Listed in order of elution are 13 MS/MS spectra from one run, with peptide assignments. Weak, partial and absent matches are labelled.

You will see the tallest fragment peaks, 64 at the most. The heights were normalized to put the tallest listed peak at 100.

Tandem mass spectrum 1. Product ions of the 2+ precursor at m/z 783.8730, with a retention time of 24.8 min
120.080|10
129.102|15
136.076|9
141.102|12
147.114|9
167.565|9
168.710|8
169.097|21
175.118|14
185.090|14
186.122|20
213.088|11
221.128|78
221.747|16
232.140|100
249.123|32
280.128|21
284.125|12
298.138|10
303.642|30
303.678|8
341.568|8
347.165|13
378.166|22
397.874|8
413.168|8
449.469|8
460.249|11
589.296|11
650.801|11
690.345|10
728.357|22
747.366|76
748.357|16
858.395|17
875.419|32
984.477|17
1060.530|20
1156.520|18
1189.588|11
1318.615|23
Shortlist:
- TFEEK[Carbamidomethyl]QGTEIDGR [0.75]
Explained peaks:
| m/z | ion |
|---|---|
| 120.08 | imm F |
| 175.12 | y1 |
| 221.13 | a2 |
| 232.14 | y2 |
| 249.12 | b2 |
| 347.17 | y3 |
| 378.17 | b3 |
| 460.25 | y4 |
| 589.30 | y5 |
| 650.80 | y11-H2O(2+) |
| 690.35 | y6 |
| 747.37 | y7 |
| 858.40 | y8-NH3 |
| 875.42 | y8 |
| 1060.53 | y9 |
| 1189.59 | y10 |
| 1318.62 | y11 |

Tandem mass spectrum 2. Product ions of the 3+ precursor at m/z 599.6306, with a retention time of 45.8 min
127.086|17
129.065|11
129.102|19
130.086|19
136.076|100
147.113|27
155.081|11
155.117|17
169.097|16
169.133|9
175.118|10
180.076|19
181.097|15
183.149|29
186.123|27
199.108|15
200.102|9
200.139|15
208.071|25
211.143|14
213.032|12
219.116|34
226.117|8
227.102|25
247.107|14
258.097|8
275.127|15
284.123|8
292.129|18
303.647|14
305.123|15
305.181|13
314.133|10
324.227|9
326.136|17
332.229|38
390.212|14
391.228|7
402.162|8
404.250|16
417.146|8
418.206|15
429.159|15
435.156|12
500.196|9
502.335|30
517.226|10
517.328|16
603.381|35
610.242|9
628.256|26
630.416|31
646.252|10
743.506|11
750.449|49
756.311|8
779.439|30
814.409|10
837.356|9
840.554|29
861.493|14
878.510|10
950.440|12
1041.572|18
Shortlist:
- AGPESDAQYQFTGIK[Carbamidomethyl]K [0.90]
Explained peaks:
| m/z | ion |
|---|---|
| 129.07 | b2 |
| 129.10 | y1-H2O |
| 130.09 | y1-NH3 |
| 136.08 | imm Y |
| 147.11 | y1 |
| 226.12 | b3 |
| 284.12 | internal-GPE |
| 314.13 | internal-PES |
| 332.23 | y2 |
| 402.16 | internal-SDAQ |
| 429.16 | internal-PESD |
| 500.20 | internal-PESDA |
| 502.34 | y4 |
| 603.38 | y5 |
| 610.24 | b7-H2O |
| 628.26 | b7 |
| 750.45 | y6 |
| 756.31 | b8 |
| 878.51 | y7 |
| 1041.57 | y8 |

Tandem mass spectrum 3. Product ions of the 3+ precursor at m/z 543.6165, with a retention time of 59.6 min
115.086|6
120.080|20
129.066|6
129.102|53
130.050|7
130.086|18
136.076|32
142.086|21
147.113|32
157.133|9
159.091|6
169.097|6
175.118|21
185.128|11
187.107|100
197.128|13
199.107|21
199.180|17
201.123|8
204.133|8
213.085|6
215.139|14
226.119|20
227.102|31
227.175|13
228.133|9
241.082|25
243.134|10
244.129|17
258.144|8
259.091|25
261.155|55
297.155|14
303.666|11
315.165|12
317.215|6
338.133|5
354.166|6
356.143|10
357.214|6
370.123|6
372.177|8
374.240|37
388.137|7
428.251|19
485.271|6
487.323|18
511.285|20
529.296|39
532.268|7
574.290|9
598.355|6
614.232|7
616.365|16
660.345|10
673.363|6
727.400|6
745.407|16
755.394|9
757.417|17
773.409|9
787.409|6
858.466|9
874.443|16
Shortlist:
- GAK[Carboxymethyl]LTPEEEEILNK [0.75]
Explained peaks:
| m/z | ion |
|---|---|
| 129.07 | b2 |
| 129.10 | y1-H2O |
| 130.09 | y1-NH3 |
| 147.11 | y1 |
| 244.13 | y2-NH3 |
| 261.16 | y2 |
| 297.16 | b3-H2O |
| 315.17 | b3 |
| 338.13 | internal-PEE-H2O |
| 354.17 | internal-EEI-H2O |
| 356.14 | internal-PEE |
| 357.21 | y3-NH3 |
| 370.12 | internal-EEE-H2O |
| 372.18 | internal-EEI |
| 374.24 | y3 |
| 388.14 | internal-EEE |
| 428.25 | b4 |
| 487.32 | y4 |
| 511.29 | b5-H2O |
| 529.30 | b5 |
| 598.36 | y5-H2O |
| 614.23 | internal-PEEEE |
| 616.37 | y5 |
| 727.40 | y6-H2O |
| 745.41 | y6 |
| 755.39 | b7 |
| 874.44 | y7 |

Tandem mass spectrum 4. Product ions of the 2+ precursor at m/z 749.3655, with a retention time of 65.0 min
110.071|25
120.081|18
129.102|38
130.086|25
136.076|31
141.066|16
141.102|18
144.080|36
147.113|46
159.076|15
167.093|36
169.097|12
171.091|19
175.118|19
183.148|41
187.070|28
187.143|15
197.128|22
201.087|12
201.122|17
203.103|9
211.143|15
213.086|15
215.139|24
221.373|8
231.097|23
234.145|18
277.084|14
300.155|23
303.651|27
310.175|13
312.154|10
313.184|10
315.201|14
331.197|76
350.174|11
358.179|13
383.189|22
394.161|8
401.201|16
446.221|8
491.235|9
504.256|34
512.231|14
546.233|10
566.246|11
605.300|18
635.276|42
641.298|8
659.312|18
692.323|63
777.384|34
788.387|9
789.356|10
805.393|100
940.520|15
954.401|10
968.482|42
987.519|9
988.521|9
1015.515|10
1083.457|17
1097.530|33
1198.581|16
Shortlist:
- ADLTEYLSTH[Carbamidomethyl]YK [0.90]
Explained peaks:
| m/z | ion |
|---|---|
| 110.07 | imm H |
| 129.10 | y1-H2O |
| 130.09 | y1-NH3 |
| 136.08 | imm Y |
| 147.11 | y1 |
| 159.08 | a2 |
| 187.07 | b2 |
| 300.16 | b3 |
| 310.18 | y2 |
| 383.19 | b4-H2O |
| 394.16 | internal-TEY |
| 401.20 | b4 |
| 504.26 | y3 |
| 512.23 | b5-H2O |
| 546.23 | internal-STH[Carbamidomethyl]Y |
| 605.30 | y4 |
| 692.32 | y5 |
| 788.39 | b7-H2O |
| 968.48 | y7 |
| 1097.53 | y8 |
| 1198.58 | y9 |

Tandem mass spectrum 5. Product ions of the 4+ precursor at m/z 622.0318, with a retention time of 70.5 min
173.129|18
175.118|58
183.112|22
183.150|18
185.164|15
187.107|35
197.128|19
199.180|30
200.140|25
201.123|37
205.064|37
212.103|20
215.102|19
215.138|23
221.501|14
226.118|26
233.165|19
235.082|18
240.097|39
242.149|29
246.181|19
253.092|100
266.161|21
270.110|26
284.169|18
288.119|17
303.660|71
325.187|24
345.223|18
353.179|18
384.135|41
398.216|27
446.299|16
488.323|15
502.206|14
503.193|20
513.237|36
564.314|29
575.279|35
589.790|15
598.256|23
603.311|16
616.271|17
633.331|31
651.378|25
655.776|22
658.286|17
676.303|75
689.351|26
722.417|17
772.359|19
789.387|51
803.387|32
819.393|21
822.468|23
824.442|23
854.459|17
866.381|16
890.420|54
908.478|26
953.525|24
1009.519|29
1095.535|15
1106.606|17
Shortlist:
- DHMVTM[Oxidation]HDVLDAQWLYDNHK at M+1 [0.85]
Explained peaks:
| m/z | ion |
|---|---|
| 235.08 | b2-H2O |
| 253.09 | b2 |
| 266.16 | y2-H2O |
| 284.17 | y2 |
| 384.14 | b3 |
| 398.22 | y3 |
| 513.24 | y4 |
| 598.26 | b10(2+) |
| 655.78 | b11(2+) |
| 658.29 | y5-H2O |
| 676.30 | y5 |
| 772.36 | y6-NH3 |
| 789.39 | y6 |

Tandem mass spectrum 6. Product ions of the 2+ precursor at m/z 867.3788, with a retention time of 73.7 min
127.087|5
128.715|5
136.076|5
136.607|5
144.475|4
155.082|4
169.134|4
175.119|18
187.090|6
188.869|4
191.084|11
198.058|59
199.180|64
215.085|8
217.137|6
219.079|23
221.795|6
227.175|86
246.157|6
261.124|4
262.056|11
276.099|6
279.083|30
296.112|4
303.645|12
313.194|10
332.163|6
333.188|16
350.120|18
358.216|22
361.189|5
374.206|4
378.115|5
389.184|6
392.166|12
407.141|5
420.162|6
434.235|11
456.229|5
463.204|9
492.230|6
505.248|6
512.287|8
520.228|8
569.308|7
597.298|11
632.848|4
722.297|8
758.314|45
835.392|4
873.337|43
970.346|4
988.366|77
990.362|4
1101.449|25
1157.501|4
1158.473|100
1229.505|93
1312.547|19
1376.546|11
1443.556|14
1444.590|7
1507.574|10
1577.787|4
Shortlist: unknown

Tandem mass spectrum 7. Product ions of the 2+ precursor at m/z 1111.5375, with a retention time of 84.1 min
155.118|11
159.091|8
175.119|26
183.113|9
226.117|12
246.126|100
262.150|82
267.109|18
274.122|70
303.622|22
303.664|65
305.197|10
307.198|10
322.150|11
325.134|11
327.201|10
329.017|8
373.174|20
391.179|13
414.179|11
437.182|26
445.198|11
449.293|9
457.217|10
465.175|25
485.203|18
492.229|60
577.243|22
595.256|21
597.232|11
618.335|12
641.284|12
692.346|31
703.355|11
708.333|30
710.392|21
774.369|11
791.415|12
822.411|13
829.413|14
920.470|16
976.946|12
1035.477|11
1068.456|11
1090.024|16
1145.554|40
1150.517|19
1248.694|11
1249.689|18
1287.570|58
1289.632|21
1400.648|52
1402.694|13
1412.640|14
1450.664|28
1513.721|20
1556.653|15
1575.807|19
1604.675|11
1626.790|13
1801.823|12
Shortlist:
- DSLEVAVGVC[Carbamidomethyl]REDVMGITDR at M+1 [0.70]
Explained peaks:
| m/z | ion |
|---|---|
| 175.12 | y1 |
| 445.20 | b4 |
| 692.35 | y6 |
| 774.37 | y7-NH3 |
| 791.42 | y7 |
| 1035.48 | y9 |
| 1412.64 | b13-H2O |
| 1450.66 | y12 |

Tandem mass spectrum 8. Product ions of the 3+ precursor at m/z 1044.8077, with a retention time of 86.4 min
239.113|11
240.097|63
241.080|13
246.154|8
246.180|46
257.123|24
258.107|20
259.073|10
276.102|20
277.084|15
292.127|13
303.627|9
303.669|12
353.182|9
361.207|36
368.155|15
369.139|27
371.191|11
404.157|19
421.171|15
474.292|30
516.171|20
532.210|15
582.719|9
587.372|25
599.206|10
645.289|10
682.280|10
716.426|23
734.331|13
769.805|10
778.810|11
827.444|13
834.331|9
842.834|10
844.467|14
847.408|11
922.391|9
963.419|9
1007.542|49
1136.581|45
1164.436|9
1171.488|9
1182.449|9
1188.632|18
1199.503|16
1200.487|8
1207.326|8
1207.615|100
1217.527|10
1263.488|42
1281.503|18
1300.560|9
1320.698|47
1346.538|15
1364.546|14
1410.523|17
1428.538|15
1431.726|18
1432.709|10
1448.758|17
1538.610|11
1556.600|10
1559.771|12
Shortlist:
- EQEM[Dioxidation]TEMRDVM[Oxidation]QQQLAEYQELLDVK [0.45]
- EQEMTEM[Dioxidation]RDVM[Oxidation]QQQLAEYQELLDVK [0.45]
Same sequence; the site is what is uncertain.
Explained peaks (first sequence):
| m/z | ion |
|---|---|
| 240.10 | b2-H2O |
| 241.08 | b2-NH3 |
| 246.18 | y2 |
| 257.12 | internal-QQ |
| 258.11 | b2 |
| 276.10 | internal-M[Oxidation]Q |
| 292.13 | internal-YQ |
| 353.18 | internal-QEL-H2O |
| 361.21 | y3 |
| 369.14 | b3-H2O |
| 371.19 | internal-QEL |
| 404.16 | internal-M[Oxidation]QQ |
| 421.17 | internal-EYQ |
| 474.29 | y4 |
| 582.72 | b9-H2O(2+) |
| 587.37 | y5 |
| 716.43 | y6 |
| 769.81 | b12-H2O(2+) |
| 778.81 | b12(2+) |
| 827.44 | y7-NH3 |
| 834.33 | b13-NH3(2+) |
| 842.83 | b13(2+) |
| 844.47 | y7 |
| 963.42 | b15(2+) |
| 1007.54 | y8 |
| 1136.58 | y9 |
| 1164.44 | b9-H2O |
| 1182.45 | b9 |
| 1200.49 | b19-NH3(2+) |
| 1207.62 | y10 |
| 1263.49 | b10-H2O |
| 1281.50 | b10 |
| 1320.70 | y11 |
| 1364.55 | b11-CH4SO |
| 1410.52 | b11-H2O |
| 1428.54 | b11 |
| 1431.73 | y12-NH3 |
| 1448.76 | y12 |
| 1538.61 | b12-H2O |
| 1556.60 | b12 |
| 1559.77 | y13-NH3 |

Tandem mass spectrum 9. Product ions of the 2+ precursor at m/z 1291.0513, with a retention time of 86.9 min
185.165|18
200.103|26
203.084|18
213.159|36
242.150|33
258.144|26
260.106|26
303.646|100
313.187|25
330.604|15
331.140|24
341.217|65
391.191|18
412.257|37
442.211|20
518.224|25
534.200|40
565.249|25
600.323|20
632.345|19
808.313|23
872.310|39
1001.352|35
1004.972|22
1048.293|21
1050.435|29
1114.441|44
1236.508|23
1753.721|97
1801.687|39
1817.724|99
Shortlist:
- VLQAMGYPTGFDADIEC[Carbamidomethyl]M[Oxidation]SSDEK at M+1 [0.90]
Explained peaks:
| m/z | ion |
|---|---|
| 185.17 | a2 |
| 200.10 | internal-QA |
| 203.08 | internal-AM |
| 213.16 | b2 |
| 242.15 | internal-LQ |
| 258.14 | y2-H2O |
| 260.11 | internal-AMG |
| 313.19 | internal-LQA |
| 341.22 | b3 |
| 412.26 | b4 |
| 518.22 | internal-PTGFD |
| 565.25 | y5 |
| 600.32 | b6 |
| 808.31 | y7-CH4SO |
| 872.31 | y7 |
| 1001.35 | y8 |
| 1114.44 | y9 |
| 1236.51 | y11-CH4SO |
| 1753.72 | y16-CH4SO |
| 1817.72 | y16 |

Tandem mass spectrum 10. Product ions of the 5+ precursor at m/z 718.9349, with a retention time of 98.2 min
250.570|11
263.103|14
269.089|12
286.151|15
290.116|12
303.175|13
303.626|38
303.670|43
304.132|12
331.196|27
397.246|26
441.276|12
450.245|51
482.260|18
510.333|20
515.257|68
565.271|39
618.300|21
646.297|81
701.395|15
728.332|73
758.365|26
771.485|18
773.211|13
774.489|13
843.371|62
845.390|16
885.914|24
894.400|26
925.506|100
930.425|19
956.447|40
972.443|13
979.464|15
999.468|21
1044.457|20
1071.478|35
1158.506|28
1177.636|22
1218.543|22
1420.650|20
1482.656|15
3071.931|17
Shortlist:
- RSAAEMYGSVTEHPSPSPLLSSSFDLDYDFQR at M+1 [0.90]
Explained peaks:
| m/z | ion |
|---|---|
| 263.10 | internal-FD |
| 286.15 | y2-NH3 |
| 303.18 | y2 |
| 450.25 | y3 |
| 515.26 | b5 |
| 565.27 | y4 |
| 618.30 | a6 |
| 646.30 | b6 |
| 728.33 | y5 |
| 843.37 | y6 |
| 894.40 | b17(2+) |
| 956.45 | y7 |
| 999.47 | b19(2+) |
| 1071.48 | y8 |
| 1218.54 | y9 |

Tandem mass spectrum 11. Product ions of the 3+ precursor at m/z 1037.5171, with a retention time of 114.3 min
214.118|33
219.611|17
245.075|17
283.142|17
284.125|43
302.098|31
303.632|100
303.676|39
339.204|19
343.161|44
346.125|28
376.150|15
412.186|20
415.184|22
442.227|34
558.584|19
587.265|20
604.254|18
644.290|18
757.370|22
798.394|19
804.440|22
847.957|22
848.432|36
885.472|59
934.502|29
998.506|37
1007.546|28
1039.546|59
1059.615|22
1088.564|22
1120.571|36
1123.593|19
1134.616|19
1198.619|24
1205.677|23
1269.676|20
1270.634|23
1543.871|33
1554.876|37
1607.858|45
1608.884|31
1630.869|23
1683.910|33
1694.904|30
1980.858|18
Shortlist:
- LSEEYTFYPDAVSPLQASILQLQHGM[Oxidation]R at M+1 [0.90]
Explained peaks:
| m/z | ion |
|---|---|
| 284.13 | internal-PDA |
| 346.13 | internal-SEE |
| 376.15 | internal-YPD |
| 412.19 | internal-YTF |
| 604.25 | b5-H2O |
| 644.29 | y5 |
| 757.37 | y6 |
| 804.44 | y14(2+) |
| 847.96 | y15(2+) |
| 998.51 | y8 |
| 1120.57 | y20(2+) |
| 1198.62 | y10 |
| 1269.68 | y11 |
| 1543.87 | y14-CH4SO |
| 1607.86 | y14 |
| 1694.90 | y15 |

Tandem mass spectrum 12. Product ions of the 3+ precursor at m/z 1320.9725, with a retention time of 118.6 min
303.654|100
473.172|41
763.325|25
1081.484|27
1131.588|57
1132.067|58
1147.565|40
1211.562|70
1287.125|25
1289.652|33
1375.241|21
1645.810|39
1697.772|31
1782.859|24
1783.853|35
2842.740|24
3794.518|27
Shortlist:
- TVEGATQHQELLETC[Carbamidomethyl]PPTALHGALDALTQLGNC[Carbamidomethyl]AWR at M+2 [0.60]
Explained peaks:
| m/z | ion |
|---|---|
| 763.33 | y6 |
| 1081.48 | b10 |
| 1131.59 | y21(2+) |
| 1289.65 | y11 |
| 1645.81 | y15 |
| 1697.77 | b15 |
| 1782.86 | y16 |
| 1783.85 | y16 iso1 |

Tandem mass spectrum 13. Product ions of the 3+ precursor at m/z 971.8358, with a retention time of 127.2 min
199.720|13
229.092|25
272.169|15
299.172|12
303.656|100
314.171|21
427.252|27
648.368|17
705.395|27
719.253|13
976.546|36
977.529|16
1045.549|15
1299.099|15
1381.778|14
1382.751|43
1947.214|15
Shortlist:
- ALELLTNC[Carbamidomethyl]YIM[Oxidation]VQGNTVSAIGPFSGLK at M+1 [0.55]
Explained peaks:
| m/z | ion |
|---|---|
| 314.17 | b3 |
| 427.25 | b4 |
| 648.37 | y6 |
| 705.40 | y7 |
| 976.55 | y10 |

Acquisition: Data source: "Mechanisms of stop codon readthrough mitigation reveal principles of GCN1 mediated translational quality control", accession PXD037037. The study's record names Caenorhabditis elegans and Homo sapiens. Enzymatic digestion was performed using trypsin. Instrument: Q Exactive HF; fragmentation: HCD.